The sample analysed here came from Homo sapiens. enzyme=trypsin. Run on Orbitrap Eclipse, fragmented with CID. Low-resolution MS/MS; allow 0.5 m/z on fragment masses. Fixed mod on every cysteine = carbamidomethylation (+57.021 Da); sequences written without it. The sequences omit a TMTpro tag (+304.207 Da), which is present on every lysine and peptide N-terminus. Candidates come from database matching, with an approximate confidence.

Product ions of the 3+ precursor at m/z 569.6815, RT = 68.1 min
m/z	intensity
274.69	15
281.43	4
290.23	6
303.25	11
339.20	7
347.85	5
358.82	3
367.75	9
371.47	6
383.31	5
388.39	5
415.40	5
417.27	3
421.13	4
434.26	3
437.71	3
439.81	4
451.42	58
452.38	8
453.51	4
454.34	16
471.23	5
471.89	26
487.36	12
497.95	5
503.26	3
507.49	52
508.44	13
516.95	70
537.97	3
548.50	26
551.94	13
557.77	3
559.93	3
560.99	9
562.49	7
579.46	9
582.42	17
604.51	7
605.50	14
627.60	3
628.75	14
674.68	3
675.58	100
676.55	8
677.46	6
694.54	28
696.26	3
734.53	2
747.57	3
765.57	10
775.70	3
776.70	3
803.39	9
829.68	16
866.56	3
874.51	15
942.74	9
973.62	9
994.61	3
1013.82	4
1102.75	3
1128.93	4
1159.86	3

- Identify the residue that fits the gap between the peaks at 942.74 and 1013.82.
  A difference of 71.08 is observed; it matches alanine (A), residue mass 71.04.

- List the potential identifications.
  ISVAPGLADQK (secure, 99%)

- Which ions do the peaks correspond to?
  y_3^2 347.85; y_4^2 383.31; b_6^2 415.40; y_5^2 439.81; y_1 451.42; y_1+i 452.38; b_7^2 471.89; b_2-H2O 487.36; b_8^2 507.49; y_7^2 516.95; y_2-NH3 562.49; y_2 579.46; b_3 604.51; b_4 675.58; y_3 694.54; y_4-H2O 747.57; y_4 765.57; b_6 829.68; b_7 942.74; b_8 1013.82

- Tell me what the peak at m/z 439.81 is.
  The signal at m/z 439.81 corresponds to y_5^2, namely the last 5 residues (LADQK), charge 2+.

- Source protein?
  Centrosome-associated protein ALMS1 (ALMS1, Q8TCU4), residues 1123 to 1133.